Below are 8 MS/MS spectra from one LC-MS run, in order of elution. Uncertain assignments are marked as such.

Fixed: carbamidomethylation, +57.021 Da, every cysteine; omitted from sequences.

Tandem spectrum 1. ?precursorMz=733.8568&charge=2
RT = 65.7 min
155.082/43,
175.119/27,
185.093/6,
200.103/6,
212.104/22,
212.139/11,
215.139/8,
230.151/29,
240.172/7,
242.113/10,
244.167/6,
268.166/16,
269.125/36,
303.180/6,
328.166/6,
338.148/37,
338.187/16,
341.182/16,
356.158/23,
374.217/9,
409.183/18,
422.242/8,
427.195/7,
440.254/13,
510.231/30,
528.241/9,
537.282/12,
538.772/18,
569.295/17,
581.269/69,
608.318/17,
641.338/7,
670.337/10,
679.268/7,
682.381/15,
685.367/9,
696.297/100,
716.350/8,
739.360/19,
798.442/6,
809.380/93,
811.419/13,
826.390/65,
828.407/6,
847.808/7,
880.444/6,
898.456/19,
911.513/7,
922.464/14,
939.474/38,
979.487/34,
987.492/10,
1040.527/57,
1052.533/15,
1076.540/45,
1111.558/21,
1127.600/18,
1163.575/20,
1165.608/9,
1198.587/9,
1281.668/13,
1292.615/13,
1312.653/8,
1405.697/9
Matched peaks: 155.082 is b2; 175.119 is y1; 200.103 is AGA internal; 212.104 is b3; 215.139 is TL internal; 269.125 is b4; 303.180 is y3; 338.148 is b5-H2O; 356.158 is b5; 374.217 is y4; 409.183 is b6-H2O; 427.195 is b6; 510.231 is b7-H2O; 528.241 is b7; 537.282 is y5; 608.318 is y6; 739.360 is y7; 826.390 is y8; 939.474 is y9; 1040.527 is y10; 1111.558 is y11; 1198.587 is y12; 1292.615 is b15; 1312.653 is y14
Leading candidate: (+26)-AGGGSATLSMAYAGAR 0.90

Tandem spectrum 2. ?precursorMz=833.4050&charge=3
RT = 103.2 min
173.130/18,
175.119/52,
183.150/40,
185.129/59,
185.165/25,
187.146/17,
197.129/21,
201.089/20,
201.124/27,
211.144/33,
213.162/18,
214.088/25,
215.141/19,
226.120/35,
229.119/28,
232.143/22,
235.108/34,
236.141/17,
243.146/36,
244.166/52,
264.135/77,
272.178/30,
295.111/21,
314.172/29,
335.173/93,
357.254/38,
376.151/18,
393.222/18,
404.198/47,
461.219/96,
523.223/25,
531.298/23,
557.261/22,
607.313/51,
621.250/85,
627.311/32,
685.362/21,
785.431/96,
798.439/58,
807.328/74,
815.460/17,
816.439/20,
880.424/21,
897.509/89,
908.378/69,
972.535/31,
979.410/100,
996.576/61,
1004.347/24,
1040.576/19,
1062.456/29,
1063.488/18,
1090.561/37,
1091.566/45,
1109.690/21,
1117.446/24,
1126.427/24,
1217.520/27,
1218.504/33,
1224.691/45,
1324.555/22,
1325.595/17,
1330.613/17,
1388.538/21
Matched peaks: 185.129 is b2; 314.172 is b3; 404.198 is y3; 461.219 is y4; 523.223 is IDFM(ox) internal; 557.261 is b6; 621.250 is y5; 798.439 is b8; 807.328 is y6; 897.509 is b9; 908.378 is y7; 979.410 is y8; 996.576 is b10; 1062.456 is y9-CH4SO; 1224.691 is b12; 1324.555 is y11-CH4SO; 1388.538 is y11
Leading candidate: LAEAGDKLVVIDFM(ox)ATWCGPCK at M+1 0.99

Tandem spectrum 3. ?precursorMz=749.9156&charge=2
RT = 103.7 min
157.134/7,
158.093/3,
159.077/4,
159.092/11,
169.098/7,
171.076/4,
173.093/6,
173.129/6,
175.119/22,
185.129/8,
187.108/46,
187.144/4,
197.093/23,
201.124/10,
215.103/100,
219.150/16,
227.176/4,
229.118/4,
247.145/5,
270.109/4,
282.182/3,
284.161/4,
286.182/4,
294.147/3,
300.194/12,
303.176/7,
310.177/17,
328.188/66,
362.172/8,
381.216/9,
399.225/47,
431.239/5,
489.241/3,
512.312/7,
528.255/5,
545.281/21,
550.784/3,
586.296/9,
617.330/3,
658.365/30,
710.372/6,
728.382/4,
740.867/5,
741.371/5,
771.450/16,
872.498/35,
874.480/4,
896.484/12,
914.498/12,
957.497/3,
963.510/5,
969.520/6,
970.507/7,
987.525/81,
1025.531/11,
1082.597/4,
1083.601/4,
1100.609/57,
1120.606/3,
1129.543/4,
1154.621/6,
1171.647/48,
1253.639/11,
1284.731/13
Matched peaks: 157.134 is AL-CO internal; 158.093 is y1-NH3; 175.119 is y1; 185.129 is AL internal; 187.108 is a2; 197.093 is b2-H2O; 201.124 is ID-CO internal; 215.103 is b2; 227.176 is II internal; 229.118 is ID internal; 300.194 is a3; 303.176 is y2; 310.177 is b3-H2O; 328.188 is b3; 381.216 is b4-H2O; 399.225 is b4; 431.239 is y3; 512.312 is b5; 528.255 is y4-NH3; 545.281 is y4; 658.365 is y5; 710.372 is b7-H2O; 728.382 is b7; 771.450 is y6; 872.498 is y7; 969.520 is y8-H2O; 970.507 is y8-NH3; 987.525 is y8; 1082.597 is y9-H2O; 1083.601 is y9-H2O iso1; 1100.609 is y9; 1154.621 is y10-NH3; 1171.647 is y10; 1284.731 is y11
Leading candidate: (ac)-TALAIDTIINQQR 0.85

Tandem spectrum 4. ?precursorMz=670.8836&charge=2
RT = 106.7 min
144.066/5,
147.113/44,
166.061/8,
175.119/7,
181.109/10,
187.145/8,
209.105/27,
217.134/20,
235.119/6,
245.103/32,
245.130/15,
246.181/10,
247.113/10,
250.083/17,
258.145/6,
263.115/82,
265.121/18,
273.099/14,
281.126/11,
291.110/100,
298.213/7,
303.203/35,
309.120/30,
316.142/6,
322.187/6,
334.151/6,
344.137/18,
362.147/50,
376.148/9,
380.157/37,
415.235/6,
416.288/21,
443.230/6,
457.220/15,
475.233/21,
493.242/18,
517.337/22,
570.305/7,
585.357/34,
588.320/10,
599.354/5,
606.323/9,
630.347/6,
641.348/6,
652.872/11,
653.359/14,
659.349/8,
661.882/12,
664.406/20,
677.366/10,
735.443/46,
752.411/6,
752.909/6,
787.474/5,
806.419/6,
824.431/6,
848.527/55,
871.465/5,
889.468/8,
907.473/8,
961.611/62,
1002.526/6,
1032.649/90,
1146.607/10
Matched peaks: 144.066 is a1; 147.113 is y1; 181.109 is HA-CO internal; 209.105 is HA internal; 246.181 is y2; 281.126 is a2; 291.110 is b2-H2O; 298.213 is ALL internal; 303.203 is y3; 309.120 is b2; 322.187 is HAL internal; 362.147 is b3-H2O; 380.157 is b3; 416.288 is y4; 475.233 is b4-H2O; 493.242 is b4; 517.337 is y5; 585.357 is y11 2+; 588.320 is b5-H2O; 606.323 is b5; 659.349 is b6-H2O; 661.882 is parent-H2O 2+; 664.406 is y6; 677.366 is b6; 735.443 is y7; 806.419 is b7-H2O; 824.431 is b7; 848.527 is y8; 907.473 is b8-H2O; 961.611 is y9; 1032.649 is y10
Leading candidate: (ac)-EHALLAFTLGVK 0.85

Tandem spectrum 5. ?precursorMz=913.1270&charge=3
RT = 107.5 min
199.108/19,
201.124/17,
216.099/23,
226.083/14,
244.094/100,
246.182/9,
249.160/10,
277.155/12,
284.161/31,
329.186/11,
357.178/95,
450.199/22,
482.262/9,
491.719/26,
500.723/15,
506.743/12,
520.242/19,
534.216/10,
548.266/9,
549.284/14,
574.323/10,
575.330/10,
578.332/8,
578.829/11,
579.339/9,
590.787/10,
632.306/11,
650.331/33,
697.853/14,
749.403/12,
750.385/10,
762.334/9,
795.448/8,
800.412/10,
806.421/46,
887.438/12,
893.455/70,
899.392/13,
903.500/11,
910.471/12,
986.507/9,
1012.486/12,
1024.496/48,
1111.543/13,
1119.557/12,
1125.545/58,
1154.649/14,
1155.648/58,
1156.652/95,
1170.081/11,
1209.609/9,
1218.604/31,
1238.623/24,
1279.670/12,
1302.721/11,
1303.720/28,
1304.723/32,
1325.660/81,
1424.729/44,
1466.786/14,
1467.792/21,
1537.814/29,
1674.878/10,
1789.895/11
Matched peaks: 199.108 is TP internal; 201.124 is b2; 284.161 is b3-H2O; 482.262 is b5-H2O; 549.284 is y4; 650.331 is y5; 697.853 is b13-H2O 2+; 749.403 is y6; 806.421 is y7; 893.455 is y8; 1024.496 is y9; 1119.557 is y20 2+; 1125.545 is y10; 1170.081 is y21 2+; 1209.609 is y22-H2O 2+; 1218.604 is y22 2+; 1238.623 is y11; 1325.660 is y12; 1424.729 is y13; 1537.814 is y14; 1674.878 is y15; 1789.895 is y16
Leading candidate: LSTPTYGDLN(deam)HLVSLTMSGVTTCLR 0.95

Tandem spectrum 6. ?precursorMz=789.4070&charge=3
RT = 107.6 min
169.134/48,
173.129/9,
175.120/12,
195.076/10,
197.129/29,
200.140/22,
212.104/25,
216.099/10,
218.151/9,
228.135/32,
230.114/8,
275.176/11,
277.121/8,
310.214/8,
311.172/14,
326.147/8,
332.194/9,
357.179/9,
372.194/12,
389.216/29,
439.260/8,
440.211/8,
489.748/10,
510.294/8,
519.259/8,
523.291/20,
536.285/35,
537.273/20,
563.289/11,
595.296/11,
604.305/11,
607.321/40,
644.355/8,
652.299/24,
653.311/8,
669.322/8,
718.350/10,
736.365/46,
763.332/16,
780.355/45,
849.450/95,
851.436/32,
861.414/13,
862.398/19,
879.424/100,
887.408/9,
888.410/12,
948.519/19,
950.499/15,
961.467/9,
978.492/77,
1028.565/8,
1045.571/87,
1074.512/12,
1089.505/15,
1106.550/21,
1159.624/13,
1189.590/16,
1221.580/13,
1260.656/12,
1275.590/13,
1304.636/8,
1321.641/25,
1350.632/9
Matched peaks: 169.134 is PV-CO internal; 197.129 is PV internal; 200.140 is y2-H2O; 212.104 is NP internal; 216.099 is TN internal; 218.151 is y2; 228.135 is QV internal; 230.114 is QT internal; 310.214 is PVL internal; 311.172 is NPV internal; 332.194 is y3; 372.194 is y4-NH3; 389.216 is y4; 439.260 is PVLE internal; 440.211 is b8 2+; 489.748 is b9 2+; 510.294 is PVLEA internal; 519.259 is b5-H2O; 523.291 is y10 2+; 536.285 is y5; 595.296 is b11-H2O 2+; 604.305 is b11 2+; 607.321 is y6; 652.299 is b6; 718.350 is y7-H2O; 736.365 is y7; 763.332 is b7-NH3; 780.355 is b7; 849.450 is y8; 861.414 is b8-H2O; 862.398 is b8-NH3; 879.424 is b8; 948.519 is y9; 950.499 is a9; 961.467 is b9-NH3; 978.492 is b9; 1045.571 is y10; 1106.550 is b10; 1159.624 is y11; 1189.590 is b11-H2O; 1260.656 is y12; 1321.641 is b12
Leading candidate: KGSLEDQVVQTNPVLEAFGNAK with a sodium ion in place of a proton (+21.982 Da); the site is not settled 0.90

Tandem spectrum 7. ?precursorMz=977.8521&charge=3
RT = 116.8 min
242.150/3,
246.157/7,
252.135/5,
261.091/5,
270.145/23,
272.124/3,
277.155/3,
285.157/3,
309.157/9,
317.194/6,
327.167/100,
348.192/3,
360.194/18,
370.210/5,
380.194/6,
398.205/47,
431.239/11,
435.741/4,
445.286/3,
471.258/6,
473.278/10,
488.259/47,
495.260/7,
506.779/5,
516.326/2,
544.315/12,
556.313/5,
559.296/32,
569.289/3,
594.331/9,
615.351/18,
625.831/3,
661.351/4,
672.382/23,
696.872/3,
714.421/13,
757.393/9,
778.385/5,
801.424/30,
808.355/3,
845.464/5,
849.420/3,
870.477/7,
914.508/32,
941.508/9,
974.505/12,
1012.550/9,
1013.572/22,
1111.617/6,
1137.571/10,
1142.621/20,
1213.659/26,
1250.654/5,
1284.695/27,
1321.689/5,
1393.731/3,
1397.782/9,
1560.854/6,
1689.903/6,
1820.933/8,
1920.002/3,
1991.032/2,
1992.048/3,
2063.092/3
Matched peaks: 242.150 is a3; 246.157 is y2; 252.135 is b3-H2O; 261.091 is ME internal; 270.145 is b3; 272.124 is AAE internal; 277.155 is YL internal; 309.157 is b4-H2O; 317.194 is y3; 327.167 is b4; 348.192 is YLA internal; 360.194 is PVY internal; 370.210 is a5; 380.194 is b5-H2O; 398.205 is b5; 431.239 is y4; 473.278 is PVYL internal; 488.259 is y5; 495.260 is b6; 544.315 is PVYLA internal; 559.296 is y6; 594.331 is b7; 615.351 is PVYLAA internal; 672.382 is y7; 757.393 is b8; 801.424 is y8; 870.477 is b9; 914.508 is y9; 941.508 is b10; 1012.550 is b11; 1013.572 is y10; 1111.617 is b12; 1142.621 is y11; 1213.659 is y12; 1284.695 is y13; 1397.782 is y14; 1560.854 is y15; 1820.933 is y17; 1920.002 is y18; 1991.032 is y19; 1992.048 is y19 iso1
Leading candidate: (ac)-VGAGAPVYLAAVMEYLAAEVLELAGNAAR 0.90

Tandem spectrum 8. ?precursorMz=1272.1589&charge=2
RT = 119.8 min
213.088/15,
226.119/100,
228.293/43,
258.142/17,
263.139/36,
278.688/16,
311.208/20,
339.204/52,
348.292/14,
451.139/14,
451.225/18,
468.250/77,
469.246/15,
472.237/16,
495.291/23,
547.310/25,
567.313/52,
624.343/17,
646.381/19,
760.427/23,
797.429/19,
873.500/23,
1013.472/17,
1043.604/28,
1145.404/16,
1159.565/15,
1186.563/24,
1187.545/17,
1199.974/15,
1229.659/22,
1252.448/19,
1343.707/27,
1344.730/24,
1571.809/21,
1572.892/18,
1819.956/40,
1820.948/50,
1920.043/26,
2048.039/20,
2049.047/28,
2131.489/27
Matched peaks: 258.142 is y2-H2O; 339.204 is PQI internal; 468.250 is PQIE internal; 495.291 is b5; 547.310 is y5; 567.313 is PQIEV internal; 624.343 is b6; 646.381 is y6; 760.427 is y7; 873.500 is y8; 1043.604 is y10; 1229.659 is y12; 1820.948 is y17; 2049.047 is y19
Leading candidate: GVPQIEVTFDIDAN(deam)GILNVSAIEK 0.50; or GVPQIEVTFDIDANGILNVSAIEK at M+1 0.05

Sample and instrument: Species of origin: Bombyx mori. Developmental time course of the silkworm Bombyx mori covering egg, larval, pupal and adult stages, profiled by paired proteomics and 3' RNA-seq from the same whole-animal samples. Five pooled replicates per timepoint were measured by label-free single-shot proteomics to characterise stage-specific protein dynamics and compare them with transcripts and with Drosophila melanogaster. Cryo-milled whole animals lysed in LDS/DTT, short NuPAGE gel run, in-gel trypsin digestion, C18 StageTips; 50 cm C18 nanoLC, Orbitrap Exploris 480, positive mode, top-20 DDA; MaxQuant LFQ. Conditions of this sample: material: whole animal; time: pupa, day 3 post-pupation; stage: pupa. The proteins had been digested by trypsin. MS instrument: Orbitrap Exploris 480 | fragmentation: HCD.